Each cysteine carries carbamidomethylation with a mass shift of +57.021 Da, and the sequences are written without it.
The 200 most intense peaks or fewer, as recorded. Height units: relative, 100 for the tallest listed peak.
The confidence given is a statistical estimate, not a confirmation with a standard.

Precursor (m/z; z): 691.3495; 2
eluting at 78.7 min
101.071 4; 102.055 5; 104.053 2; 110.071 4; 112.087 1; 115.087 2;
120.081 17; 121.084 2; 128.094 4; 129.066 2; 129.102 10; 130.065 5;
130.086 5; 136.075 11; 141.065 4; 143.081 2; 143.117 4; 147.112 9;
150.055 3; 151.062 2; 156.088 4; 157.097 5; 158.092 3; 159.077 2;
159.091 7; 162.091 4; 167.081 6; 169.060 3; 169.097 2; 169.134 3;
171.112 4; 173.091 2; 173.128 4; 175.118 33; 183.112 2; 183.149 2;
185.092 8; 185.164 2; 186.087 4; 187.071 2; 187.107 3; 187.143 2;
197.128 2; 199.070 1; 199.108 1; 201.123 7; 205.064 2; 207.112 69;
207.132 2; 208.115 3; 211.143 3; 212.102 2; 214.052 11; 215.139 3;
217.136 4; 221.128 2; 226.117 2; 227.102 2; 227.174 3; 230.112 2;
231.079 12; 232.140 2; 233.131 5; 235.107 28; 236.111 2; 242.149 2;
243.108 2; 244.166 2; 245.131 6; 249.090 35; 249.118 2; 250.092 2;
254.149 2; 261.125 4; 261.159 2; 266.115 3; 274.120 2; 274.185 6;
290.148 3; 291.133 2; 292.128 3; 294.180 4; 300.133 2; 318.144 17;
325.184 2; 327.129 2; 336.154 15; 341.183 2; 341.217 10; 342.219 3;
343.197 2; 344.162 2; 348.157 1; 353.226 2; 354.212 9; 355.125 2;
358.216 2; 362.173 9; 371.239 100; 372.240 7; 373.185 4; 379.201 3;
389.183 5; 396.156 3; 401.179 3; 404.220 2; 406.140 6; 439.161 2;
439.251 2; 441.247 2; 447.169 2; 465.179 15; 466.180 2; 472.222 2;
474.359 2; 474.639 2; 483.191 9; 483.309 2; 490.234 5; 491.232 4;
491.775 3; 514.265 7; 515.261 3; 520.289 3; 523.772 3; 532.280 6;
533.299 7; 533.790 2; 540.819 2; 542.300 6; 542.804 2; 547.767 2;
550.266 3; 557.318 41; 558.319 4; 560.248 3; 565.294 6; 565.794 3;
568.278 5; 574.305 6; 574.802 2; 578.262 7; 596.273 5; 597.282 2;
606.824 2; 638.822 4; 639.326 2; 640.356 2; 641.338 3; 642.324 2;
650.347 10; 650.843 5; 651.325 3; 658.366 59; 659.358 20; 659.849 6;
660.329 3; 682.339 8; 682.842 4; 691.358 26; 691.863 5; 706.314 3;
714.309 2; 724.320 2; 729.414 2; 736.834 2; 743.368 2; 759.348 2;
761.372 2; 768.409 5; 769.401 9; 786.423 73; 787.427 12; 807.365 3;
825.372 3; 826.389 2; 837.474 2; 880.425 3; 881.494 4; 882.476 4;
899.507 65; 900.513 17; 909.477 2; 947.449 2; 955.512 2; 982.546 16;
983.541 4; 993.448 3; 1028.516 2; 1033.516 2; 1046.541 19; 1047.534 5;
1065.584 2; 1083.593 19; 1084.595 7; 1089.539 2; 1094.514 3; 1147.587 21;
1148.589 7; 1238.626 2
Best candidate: SFTM(+15.99)LQTWPVR
Posterior probability: 0.99
Share of listed intensity explained: 67%; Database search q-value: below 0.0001; Precursor neutral mass: 1380.684 Da
Fragment ions: y1 at 175.118; y2 at 274.185; y3 at 371.239; y4 at 557.318; y5 at 658.366; y6 at 786.423; y7 at 899.507; y8 at 1046.541; y8++ at 523.772; y9 at 1147.587; b2 at 235.107; b3 at 336.154; b4 at 483.191; b5 at 596.273; b7 at 825.372; y1-NH3 at 158.092; y3-H2O at 353.226; y3-NH3 at 354.212; y5-H2O at 640.356; y5-NH3 at 641.338; y6-H2O at 768.409; y6-NH3 at 769.401; y7-H2O at 881.494; y7-NH3 at 882.476; y7-H2O++ at 441.247; y8-CH4SO at 982.546; y8-CH4SO++ at 491.775; y8-NH3++ at 515.261; y9-CH4SO at 1083.593; y9-H2O++ at 565.294; y10-H2O++ at 638.822; b3-H2O at 318.144; b4-H2O at 465.179; b5-H2O at 578.262; b6-CH4SO at 660.329; b6-H2O at 706.314; b7-H2O at 807.365; b8-H2O at 993.448; a2 at 207.112; a5 at 568.278; p-H2O++ at 682.339; int(PV-CO) at 169.134; int(PV) at 197.128; int(QT-H2O) at 212.102; int(QT) at 230.112; int(TM(+15.99)-H2O) at 231.079; int(M(+15.99)L-CO) at 233.131; int(LQ) at 242.149; int(TM(+15.99)) at 249.090; int(M(+15.99)L) at 261.125; int(LQT-H2O) at 325.184; int(LQT) at 343.197; int(TM(+15.99)L-H2O) at 344.162; int(TM(+15.99)L) at 362.173; int(M(+15.99)LQ) at 389.183; int(FTM(+15.99)) at 396.156; int(TM(+15.99)LQ) at 490.234; imm(Q) at 101.071; imm(M) at 104.053; imm(R-NH3) at 112.087; imm(F) at 120.081; imm(W) at 159.091; imm(F) isotope at 121.084; a2 isotope at 208.115; b2 isotope at 236.111; int(TM(+15.99)) isotope at 250.092; y3 isotope at 372.240; b4-H2O isotope at 466.180; y4 isotope at 558.319; y9-H2O++ isotope at 565.794; y10-H2O++ isotope at 639.326; p-H2O++ isotope at 682.842; y6 isotope at 787.427; y7 isotope at 900.513; y8-CH4SO isotope at 983.541; y9-CH4SO isotope at 1084.595; y9 isotope at 1148.589

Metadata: The sample is from Marchantia polymorpha. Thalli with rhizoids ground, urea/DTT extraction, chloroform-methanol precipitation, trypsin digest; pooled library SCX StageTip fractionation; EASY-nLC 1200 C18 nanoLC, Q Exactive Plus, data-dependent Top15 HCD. Experimental condition: run type: fraction series; material: thallus with rhizoids; pooled conditions: Tak-1, Tak-2, Mpfer-1, Mpmri-1; extract: strong cation exchange fractionation; fraction: SCX fraction 8. Proteins were cut into peptides with trypsin. The instrument in this experiment was Q Exactive Plus; ions were fragmented by HCD.